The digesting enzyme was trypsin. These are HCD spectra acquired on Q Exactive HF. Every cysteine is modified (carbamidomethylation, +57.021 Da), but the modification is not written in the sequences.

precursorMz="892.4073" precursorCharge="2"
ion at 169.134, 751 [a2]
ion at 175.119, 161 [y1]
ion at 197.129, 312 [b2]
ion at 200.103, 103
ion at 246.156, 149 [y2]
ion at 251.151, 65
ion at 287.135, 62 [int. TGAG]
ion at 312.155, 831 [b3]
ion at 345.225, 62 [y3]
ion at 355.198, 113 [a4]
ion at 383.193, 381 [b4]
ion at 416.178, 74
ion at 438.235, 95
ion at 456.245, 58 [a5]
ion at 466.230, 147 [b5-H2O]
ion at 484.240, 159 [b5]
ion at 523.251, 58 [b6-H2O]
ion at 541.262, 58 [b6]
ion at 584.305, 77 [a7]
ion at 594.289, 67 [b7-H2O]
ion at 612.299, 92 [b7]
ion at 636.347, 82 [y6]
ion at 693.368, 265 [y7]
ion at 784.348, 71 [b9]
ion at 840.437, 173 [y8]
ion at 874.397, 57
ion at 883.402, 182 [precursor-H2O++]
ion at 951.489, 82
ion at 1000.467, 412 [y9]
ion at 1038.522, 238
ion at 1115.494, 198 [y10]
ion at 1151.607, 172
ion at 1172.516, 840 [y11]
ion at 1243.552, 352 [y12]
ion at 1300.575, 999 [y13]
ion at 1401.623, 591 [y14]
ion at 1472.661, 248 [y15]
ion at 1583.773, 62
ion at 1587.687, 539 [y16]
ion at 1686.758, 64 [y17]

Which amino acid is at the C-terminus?
Arginine, written R.

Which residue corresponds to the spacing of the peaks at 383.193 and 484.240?
For a gap of 101.047, the match is threonine (T), with residue mass 101.048.

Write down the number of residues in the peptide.
Residues: 18.

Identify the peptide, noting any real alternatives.
PVDATGAGDCFGGSFVAR, 99%

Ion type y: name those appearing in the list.
y1, y2, y3, y6, y7, y8, y9, y10, y11, y12, y13, y14, y15, y16 and y17.

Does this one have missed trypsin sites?
No site was missed.